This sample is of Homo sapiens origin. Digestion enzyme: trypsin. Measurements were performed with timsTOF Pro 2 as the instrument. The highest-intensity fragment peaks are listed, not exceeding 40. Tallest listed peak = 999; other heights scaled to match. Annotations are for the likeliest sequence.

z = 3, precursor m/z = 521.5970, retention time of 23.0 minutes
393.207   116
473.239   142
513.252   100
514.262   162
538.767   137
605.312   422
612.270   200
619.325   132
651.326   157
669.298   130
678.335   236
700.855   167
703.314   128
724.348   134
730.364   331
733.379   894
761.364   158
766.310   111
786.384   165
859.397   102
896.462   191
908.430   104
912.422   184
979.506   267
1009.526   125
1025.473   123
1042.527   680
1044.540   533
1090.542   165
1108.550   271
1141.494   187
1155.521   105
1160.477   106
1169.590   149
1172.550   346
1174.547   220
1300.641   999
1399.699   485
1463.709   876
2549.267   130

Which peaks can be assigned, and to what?
605.312 = y5; 896.462 = y7; 1172.550 = y9; 1300.641 = y10; 1463.709 = y11; 1174.547 = b9; 979.506 = y8-CH4SO; 513.252 = y8-H2O²⁺; 1108.550 = y9-CH4SO; 1155.521 = y9-NH3; 1399.699 = y11-CH4SO

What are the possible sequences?
VYKEM(ox)YKTDLEK 99%

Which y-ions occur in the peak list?
y5, y7, y9, y10 and y11.

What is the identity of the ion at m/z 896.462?
Peak at m/z 896.462, assigned y7: the last 7 residues (YKTDLEK), charge 1+.